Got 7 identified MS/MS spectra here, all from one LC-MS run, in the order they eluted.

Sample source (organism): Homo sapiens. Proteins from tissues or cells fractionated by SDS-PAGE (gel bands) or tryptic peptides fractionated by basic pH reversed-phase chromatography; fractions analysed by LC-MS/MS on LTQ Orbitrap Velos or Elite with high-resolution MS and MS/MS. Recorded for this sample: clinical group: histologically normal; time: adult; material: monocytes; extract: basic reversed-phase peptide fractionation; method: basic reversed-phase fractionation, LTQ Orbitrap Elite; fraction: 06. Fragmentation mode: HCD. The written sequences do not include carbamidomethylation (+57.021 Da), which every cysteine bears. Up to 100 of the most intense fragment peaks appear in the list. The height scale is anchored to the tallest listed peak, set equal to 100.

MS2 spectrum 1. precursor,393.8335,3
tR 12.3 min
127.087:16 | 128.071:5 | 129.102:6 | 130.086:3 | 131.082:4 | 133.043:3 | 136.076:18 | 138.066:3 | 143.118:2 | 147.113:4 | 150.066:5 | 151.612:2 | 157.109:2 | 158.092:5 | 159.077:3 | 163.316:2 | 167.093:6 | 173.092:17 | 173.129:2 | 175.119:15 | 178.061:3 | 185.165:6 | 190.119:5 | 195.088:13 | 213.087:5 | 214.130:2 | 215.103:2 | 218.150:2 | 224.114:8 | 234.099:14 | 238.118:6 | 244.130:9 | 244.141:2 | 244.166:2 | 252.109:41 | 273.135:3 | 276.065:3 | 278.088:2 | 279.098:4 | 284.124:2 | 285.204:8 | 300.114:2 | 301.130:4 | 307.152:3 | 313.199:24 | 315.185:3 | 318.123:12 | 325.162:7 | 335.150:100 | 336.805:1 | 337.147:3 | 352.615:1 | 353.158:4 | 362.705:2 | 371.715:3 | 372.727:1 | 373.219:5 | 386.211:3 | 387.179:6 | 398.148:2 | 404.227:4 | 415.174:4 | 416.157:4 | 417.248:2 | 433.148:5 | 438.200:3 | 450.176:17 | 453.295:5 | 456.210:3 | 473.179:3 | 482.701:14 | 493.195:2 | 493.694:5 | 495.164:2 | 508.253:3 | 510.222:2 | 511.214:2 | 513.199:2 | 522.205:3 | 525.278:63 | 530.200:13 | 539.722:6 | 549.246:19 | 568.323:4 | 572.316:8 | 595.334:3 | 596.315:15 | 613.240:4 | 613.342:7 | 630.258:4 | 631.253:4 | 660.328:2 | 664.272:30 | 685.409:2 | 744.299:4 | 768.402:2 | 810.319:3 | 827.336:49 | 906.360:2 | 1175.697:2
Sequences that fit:
* TGGHYDVDCR: firm
PTMs: only the fixed ones
Elemental formula: C47H70N16O18S
Protein: Transmembrane emp24 domain-containing protein 7 (TMED7, Q9Y3B3)
Fragment ions:
- a2, 131.08
- immonium C(cam), 133.04
- immonium Y, 136.08
- y1-18, 157.11
- y1-17, 158.09
- b2, 159.08
- int. GH-28, 167.09
- y1, 175.12
- int. GH, 195.09
- int. DV, 215.10
- int. GGH, 252.11
- int. HY-28, 273.14
- int. DC, 276.07
- int. YD, 279.10
- int. HY, 301.13
- y2-17, 318.12
- a4, 325.16
- y2, 335.15
- b4, 353.16
- int. GGHY, 415.17
- int. HYD, 416.16
- y3-17, 433.15
- y3, 450.18
- int. GHYD, 473.18
- y7(2+), 482.70
- int. YDVD, 493.20
- y8(2+), 511.21
- y9(2+), 539.72
- y4, 549.25
- b6-18, 613.24
- b6, 631.25
- y5, 664.27
- y6, 827.34

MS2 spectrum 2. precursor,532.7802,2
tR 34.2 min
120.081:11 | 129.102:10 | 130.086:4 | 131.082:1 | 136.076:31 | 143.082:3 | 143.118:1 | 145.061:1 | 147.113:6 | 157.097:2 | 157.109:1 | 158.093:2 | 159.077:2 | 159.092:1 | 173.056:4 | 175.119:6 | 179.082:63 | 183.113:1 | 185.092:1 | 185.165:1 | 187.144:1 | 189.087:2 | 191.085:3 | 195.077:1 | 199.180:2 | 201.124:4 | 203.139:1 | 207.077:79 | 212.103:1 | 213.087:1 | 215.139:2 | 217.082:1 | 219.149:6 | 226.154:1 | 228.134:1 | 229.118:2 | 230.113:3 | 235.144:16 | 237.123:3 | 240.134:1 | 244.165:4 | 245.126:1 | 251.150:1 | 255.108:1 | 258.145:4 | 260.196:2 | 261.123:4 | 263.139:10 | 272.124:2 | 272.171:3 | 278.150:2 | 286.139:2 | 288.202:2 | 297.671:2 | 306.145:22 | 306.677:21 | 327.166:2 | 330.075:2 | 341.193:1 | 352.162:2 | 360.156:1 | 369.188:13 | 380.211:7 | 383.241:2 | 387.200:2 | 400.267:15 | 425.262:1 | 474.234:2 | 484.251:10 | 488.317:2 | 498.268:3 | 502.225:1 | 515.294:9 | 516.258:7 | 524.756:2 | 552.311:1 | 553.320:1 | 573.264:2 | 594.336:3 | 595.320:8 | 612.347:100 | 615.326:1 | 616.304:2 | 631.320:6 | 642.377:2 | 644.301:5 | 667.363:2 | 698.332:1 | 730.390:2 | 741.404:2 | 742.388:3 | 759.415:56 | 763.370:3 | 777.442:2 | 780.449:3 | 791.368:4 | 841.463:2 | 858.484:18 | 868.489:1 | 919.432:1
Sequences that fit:
* [+43.0058]-YVFPDRPK: firm
PTMs: carbamylation on the N-terminus
Elemental formula: C50H73N13O13
Fragment ions:
- immonium F, 120.08
- y1-18, 129.10
- y1-17, 130.09
- immonium Y, 136.08
- y1, 147.11
- a1, 179.08
- int. PD-28, 185.09
- b1, 207.08
- int. PD, 213.09
- y2-18, 226.15
- y2, 244.17
- int. FP, 245.13
- a2, 278.15
- y5-18(2+), 297.67
- b2, 306.15
- y5(2+), 306.68
- int. FPD, 360.16
- int. PDR, 369.19
- y6(2+), 380.21
- y3-17, 383.24
- y3, 400.27
- y4-17, 498.27
- y4, 515.29
- int. FPDR, 516.26
- y5-18, 594.34
- y5-17, 595.32
- y5, 612.35
- y6-18, 741.40
- y6-17, 742.39
- y6, 759.42
- y7-17, 841.46
- y7, 858.48

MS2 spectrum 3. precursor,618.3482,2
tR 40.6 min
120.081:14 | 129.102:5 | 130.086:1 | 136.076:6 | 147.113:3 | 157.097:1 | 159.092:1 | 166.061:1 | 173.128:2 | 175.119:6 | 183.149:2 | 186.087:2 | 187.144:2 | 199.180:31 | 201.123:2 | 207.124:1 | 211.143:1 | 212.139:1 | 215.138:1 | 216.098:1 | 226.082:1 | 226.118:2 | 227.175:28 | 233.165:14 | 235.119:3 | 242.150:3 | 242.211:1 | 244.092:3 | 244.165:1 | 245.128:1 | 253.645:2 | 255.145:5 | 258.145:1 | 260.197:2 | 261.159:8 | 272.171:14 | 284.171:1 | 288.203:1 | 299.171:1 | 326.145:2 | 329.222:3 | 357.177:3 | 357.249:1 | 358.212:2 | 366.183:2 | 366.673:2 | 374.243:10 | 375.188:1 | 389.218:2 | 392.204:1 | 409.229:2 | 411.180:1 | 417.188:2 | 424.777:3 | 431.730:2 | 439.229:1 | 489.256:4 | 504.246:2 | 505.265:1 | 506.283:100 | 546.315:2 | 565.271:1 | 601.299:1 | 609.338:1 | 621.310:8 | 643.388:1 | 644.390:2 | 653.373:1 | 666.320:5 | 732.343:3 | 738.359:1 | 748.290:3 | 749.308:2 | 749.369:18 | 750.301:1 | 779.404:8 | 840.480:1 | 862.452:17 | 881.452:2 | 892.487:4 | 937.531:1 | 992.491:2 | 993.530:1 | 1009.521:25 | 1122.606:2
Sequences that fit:
* LLFLQDPHPR: firm
PTMs: none
Elemental formula: C58H90N16O14
Fragment ions:
- immonium F, 120.08
- y1, 175.12
- a2, 199.18
- int. PH-28, 207.12
- int. QD-28, 216.10
- b2, 227.18
- int. LF-28, 233.17
- int. PH, 235.12
- int. LQ, 242.15
- int. QD, 244.09
- y2-17, 255.15
- int. LF, 261.16
- y2, 272.17
- int. LQD, 357.18
- y6-18(2+), 366.18
- y6-17(2+), 366.67
- b3, 374.24
- y6(2+), 375.19
- int. FLQ, 389.22
- y3-17, 392.20
- y3, 409.23
- y7(2+), 431.73
- y4-17, 489.26
- int. FLQD, 504.25
- y8(2+), 505.27
- y4, 506.28
- precursor-18(2+), 609.34
- y5, 621.31
- y6-17, 732.34
- y6, 749.37
- y7, 862.45
- y8-17, 992.49
- y8, 1009.52
- y9, 1122.61

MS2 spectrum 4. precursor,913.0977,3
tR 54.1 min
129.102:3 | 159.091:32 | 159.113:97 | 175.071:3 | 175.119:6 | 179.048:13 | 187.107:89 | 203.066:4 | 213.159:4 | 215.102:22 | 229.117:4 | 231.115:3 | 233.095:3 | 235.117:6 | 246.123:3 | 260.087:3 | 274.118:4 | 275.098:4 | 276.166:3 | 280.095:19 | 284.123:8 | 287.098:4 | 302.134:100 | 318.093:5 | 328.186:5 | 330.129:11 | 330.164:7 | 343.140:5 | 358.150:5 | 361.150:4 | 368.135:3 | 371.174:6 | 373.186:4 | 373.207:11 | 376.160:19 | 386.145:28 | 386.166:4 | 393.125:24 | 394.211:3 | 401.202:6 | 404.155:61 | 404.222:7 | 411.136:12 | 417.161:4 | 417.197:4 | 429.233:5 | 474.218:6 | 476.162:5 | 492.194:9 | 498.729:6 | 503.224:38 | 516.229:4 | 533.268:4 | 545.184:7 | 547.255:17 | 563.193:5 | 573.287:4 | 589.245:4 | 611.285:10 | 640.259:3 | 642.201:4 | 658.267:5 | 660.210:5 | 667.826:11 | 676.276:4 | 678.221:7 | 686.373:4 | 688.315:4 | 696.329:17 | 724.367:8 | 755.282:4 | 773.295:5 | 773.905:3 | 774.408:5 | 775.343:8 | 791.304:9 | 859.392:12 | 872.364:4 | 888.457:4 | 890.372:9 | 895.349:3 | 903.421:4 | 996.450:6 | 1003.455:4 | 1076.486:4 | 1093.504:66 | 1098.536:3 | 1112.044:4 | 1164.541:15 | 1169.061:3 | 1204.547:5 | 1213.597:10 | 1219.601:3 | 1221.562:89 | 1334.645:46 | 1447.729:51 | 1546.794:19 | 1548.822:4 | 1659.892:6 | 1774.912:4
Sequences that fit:
* SVDVDSN[+0.9840]GSTDLVLIGAPHYYEQTR: good
PTMs: deamidation on N7
Elemental formula: C118H181N31O44
Protein: Integrin alpha-M (ITGAM, P11215)
Fragment ions:
- a2, 159.11
- int. DS-28, 175.07
- y1, 175.12
- b2, 187.11
- int. DS, 203.07
- int. LV, 213.16
- int. VD, 215.10
- int. DL, 229.12
- int. PH, 235.12
- int. SN[+0.9840]G, 260.09
- y2, 276.17
- b3-18, 284.12
- b3, 302.13
- int. DSN[+0.9840], 318.09
- int. DLV, 328.19
- int. DVD, 330.13
- int. TDL, 330.16
- a4, 373.21
- b4, 401.20
- y3, 404.22
- int. DVDS, 417.16
- int. STDL, 417.20
- int. TDLV, 429.23
- y7(2+), 498.73
- b5, 516.23
- y4, 533.27
- y8(2+), 547.26
- y10(2+), 611.29
- y11(2+), 667.83
- y5, 696.33
- y12(2+), 724.37
- y13(2+), 773.91
- y13(2+) M+1, 774.41
- y6, 859.39
- y7, 996.45
- y8-17, 1076.49
- y8, 1093.50
- y9, 1164.54
- y21(2+), 1169.06
- y10, 1221.56
- y11, 1334.65
- y12, 1447.73
- y13, 1546.79
- y14, 1659.89
- y15, 1774.91

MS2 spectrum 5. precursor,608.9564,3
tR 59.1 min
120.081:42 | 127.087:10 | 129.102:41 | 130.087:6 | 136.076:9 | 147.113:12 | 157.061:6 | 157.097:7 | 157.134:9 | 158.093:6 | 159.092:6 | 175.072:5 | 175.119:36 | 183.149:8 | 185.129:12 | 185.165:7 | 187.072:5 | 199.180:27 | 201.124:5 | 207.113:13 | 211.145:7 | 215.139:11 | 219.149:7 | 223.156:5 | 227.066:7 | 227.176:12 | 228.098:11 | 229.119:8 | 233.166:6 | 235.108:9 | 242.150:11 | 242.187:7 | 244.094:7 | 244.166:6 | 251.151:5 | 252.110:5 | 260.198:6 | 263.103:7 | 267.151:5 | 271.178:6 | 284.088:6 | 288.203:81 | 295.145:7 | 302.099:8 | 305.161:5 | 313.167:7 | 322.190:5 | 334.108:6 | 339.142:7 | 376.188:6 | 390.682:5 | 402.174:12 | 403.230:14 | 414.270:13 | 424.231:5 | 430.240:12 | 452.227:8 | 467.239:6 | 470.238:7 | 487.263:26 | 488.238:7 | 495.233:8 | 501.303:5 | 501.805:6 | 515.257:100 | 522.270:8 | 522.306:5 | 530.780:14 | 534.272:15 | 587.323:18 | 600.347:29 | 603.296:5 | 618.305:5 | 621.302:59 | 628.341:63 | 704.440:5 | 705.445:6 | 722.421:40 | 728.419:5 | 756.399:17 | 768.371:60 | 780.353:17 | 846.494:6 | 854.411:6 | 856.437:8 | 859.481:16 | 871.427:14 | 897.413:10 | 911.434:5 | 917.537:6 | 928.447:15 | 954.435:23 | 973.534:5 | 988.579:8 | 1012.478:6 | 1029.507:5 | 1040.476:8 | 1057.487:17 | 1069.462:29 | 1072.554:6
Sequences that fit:
* [+43.0058]-RDSLLQDGEFSMDLR: firm
PTMs: carbamylation on the N-terminus
Elemental formula: C75H121N23O28S
Protein: Profilin-1 (PFN1, P07737)
Fragment ions:
- immonium F, 120.08
- y1-17, 158.09
- y1, 175.12
- int. GE, 187.07
- int. LL-28, 199.18
- int. SL, 201.12
- int. FS-28, 207.11
- int. LL, 227.18
- int. DL, 229.12
- int. FS, 235.11
- int. LQ, 242.15
- int. QD, 244.09
- y2-17, 271.18
- int. DGE-18, 284.09
- y2, 288.20
- int. DGE, 302.10
- int. SMD, 334.11
- b3, 402.17
- y3, 403.23
- a4, 487.26
- b4, 515.26
- y4, 534.27
- a5, 600.35
- y5-18, 603.30
- y5, 621.30
- b5, 628.34
- b6, 756.40
- y6, 768.37
- b7, 871.43
- y7, 897.41
- b8, 928.45
- y8, 954.44
- b9, 1057.49
- y9, 1069.46

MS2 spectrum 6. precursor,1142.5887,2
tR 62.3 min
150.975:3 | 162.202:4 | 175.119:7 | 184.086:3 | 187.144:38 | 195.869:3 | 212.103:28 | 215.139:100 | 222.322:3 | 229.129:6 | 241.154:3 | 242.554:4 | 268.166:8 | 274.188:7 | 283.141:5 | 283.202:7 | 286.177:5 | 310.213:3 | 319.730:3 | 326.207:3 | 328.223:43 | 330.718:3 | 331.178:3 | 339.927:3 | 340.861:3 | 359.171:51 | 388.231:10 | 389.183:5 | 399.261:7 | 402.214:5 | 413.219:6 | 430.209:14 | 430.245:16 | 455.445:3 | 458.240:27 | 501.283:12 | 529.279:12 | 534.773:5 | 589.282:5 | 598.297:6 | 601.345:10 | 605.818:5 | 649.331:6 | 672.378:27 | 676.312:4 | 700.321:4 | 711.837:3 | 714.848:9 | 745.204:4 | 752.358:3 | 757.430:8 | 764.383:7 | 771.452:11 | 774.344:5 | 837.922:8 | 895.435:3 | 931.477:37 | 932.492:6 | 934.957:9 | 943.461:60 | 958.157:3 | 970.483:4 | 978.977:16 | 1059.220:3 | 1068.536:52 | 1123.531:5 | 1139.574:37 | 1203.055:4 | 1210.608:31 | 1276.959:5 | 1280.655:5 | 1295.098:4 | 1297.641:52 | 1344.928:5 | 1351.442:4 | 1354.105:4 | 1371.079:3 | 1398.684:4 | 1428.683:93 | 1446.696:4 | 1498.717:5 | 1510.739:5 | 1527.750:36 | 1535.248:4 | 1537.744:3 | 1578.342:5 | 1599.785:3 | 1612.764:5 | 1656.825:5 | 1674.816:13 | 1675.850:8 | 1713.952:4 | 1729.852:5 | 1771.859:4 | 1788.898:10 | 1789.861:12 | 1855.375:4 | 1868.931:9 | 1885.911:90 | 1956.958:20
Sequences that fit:
* TLIAPNFVMSAAHCVANVNVR: firm
PTMs: only the fixed ones
Elemental formula: C99H162N30O28S2
Protein: Neutrophil elastase (ELANE, P08246)
Fragment ions:
- y1, 175.12
- a2, 187.14
- int. PN, 212.10
- b2, 215.14
- y2, 274.19
- int. APN, 283.14
- b3-18, 310.21
- b3, 328.22
- int. PNF, 359.17
- y3, 388.23
- int. VMSA, 389.18
- b4, 399.26
- int. APNF, 430.21
- int. PNFV, 458.24
- int. PNFVM, 589.28
- y5, 601.35
- y11(2+), 605.82
- y12(2+), 649.33
- y6, 672.38
- int. PNFVMS, 676.31
- y13(2+), 714.85
- b7, 757.43
- y14(2+), 764.38
- y7, 771.45
- y15(2+), 837.92
- y8, 931.48
- y17-17(2+), 934.96
- y17(2+), 943.46
- y18(2+), 978.98
- y9, 1068.54
- y10, 1139.57
- y11, 1210.61
- y12, 1297.64
- y13, 1428.68
- y14-17, 1510.74
- y14, 1527.75
- y15-18, 1656.83
- y15, 1674.82
- y16-17, 1771.86
- y17, 1885.91
- y18, 1956.96

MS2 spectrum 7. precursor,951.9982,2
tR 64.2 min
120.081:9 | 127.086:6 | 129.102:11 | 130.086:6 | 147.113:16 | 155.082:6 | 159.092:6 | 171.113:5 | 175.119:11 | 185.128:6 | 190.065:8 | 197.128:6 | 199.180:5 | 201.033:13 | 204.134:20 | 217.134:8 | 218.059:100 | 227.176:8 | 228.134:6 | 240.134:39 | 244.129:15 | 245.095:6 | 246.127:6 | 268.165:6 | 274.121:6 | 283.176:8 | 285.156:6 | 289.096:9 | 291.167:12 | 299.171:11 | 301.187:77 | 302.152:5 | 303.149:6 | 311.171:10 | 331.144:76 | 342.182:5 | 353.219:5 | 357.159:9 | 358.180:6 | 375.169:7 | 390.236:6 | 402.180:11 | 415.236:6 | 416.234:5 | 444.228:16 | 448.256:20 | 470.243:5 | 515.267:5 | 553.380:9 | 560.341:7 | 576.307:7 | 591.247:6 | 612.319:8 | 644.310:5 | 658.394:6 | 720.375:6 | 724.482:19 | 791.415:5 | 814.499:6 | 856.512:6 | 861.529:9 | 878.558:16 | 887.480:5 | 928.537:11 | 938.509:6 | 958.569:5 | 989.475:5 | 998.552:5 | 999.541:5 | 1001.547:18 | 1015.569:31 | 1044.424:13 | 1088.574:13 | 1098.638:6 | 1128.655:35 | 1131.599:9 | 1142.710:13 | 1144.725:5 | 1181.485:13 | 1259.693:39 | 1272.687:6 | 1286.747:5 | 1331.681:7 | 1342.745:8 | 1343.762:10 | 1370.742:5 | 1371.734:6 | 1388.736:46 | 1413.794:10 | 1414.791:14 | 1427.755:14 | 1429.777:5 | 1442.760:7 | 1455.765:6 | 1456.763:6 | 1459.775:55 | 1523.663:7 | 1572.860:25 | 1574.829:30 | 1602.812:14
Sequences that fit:
* GCILAEMLSNRPIFPGK: firm
PTMs: only the fixed ones
Elemental formula: C84H139N23O23S2
Fragment ions:
- immonium F, 120.08
- int. PG-28, 127.09
- y1-18, 129.10
- y1-17, 130.09
- y1, 147.11
- int. PG, 155.08
- int. LA, 185.13
- a2, 190.07
- int. IL-28, 199.18
- y2, 204.13
- b2, 218.06
- int. IL, 227.18
- int. CI-28, 246.13
- int. CI, 274.12
- y3-18, 283.18
- y3, 301.19
- int. FPG, 302.15
- a3, 303.15
- b3, 331.14
- int. IFPG, 415.24
- a4, 416.23
- b4, 444.23
- y4, 448.26
- b5, 515.27
- b6, 644.31
- y6, 658.39
- y7, 814.50
- y8, 928.54
- y9, 1015.57
- y10, 1128.66
- y11, 1259.69
- y12, 1388.74
- y13, 1459.78
- y14, 1572.86
- a14, 1574.83
- b14, 1602.81